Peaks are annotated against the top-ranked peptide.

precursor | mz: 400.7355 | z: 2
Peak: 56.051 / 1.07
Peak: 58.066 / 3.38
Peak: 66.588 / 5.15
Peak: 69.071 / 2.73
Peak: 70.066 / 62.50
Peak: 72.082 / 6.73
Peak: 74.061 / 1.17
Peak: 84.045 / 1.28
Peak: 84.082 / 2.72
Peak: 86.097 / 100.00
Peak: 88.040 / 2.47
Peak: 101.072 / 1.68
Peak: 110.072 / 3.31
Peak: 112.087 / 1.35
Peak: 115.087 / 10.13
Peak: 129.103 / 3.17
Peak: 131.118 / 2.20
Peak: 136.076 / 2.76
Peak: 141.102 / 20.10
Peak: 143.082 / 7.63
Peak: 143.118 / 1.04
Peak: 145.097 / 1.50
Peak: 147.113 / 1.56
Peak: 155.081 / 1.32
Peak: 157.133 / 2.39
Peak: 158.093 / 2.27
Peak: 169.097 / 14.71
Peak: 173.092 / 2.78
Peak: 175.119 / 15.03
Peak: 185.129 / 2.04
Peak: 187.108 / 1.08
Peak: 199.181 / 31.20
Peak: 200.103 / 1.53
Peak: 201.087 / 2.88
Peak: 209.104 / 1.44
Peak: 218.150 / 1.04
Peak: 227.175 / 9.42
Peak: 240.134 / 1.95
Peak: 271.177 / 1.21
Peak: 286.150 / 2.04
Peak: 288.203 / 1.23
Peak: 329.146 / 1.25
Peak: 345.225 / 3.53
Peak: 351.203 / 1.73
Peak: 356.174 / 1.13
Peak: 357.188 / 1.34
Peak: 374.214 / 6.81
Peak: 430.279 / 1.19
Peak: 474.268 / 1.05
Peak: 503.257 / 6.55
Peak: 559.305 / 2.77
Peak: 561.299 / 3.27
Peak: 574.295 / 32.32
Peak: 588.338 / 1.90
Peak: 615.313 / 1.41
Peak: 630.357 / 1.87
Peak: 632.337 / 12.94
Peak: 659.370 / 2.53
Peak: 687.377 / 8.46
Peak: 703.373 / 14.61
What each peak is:
Imm-E-H2O: 84.045
Imm-L/I: 86.097
Imm-Q: 101.072
Imm-R-NH3: 112.087
internal LA-CO: 157.133
y1-NH3: 158.093
internal AE-CO: 173.092
y1: 175.119
internal LA: 185.129
a2: 199.181
internal AQ: 200.103
internal AE: 201.087
b2: 227.175
y2-NH3: 286.150
internal EAQ: 329.146
y3-NH3: 357.188
y3: 374.214
y4: 503.257
y5: 574.295
y6: 687.377
Leading candidate: ILAEAQR (95%)
Mods: none
Calculated monoisotopic mass: 799.4552 Da
Precursor error: +1.6 ppm
Cleavages seen: 5 of 6
Residues the ladder does not order: A5-Q6

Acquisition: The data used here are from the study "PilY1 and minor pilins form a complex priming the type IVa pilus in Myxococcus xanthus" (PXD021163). Origin (species): Myxococcus xanthus DK 1622. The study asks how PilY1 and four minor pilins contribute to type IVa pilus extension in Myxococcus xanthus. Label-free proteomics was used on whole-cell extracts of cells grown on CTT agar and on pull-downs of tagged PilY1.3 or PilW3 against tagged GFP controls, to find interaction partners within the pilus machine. Sample details: strain: DK1622 derivative. The proteins had been digested by trypsin. These spectra were measured on Q Exactive.